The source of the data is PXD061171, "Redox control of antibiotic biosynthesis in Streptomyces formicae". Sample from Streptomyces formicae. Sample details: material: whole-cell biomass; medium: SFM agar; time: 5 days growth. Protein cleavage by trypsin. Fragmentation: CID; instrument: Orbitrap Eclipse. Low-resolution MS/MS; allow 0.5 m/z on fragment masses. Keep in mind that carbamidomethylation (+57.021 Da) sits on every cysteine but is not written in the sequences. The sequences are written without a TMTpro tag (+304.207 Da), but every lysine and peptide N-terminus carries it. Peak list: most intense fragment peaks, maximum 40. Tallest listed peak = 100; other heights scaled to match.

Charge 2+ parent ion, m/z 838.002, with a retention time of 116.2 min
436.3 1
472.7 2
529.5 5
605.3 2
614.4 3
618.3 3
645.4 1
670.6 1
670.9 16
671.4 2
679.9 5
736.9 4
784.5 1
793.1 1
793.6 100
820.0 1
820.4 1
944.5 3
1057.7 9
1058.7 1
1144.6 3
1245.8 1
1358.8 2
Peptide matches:
1) QLVDALLSTLNLA - 90%
PTMs: only the fixed ones
Elemental formula: C69[13C]7H132N16[15N]2O23
Share of listed intensity explained: 16%
Order taken from the database: Q1-L6, N11-A13
Peak identities:
b2-NH3+	529.5
y6+	618.3
b6+	944.5
b7+	1057.7
b7+ iso1	1058.7
b8+	1144.6
b9+	1245.8
b10+	1358.8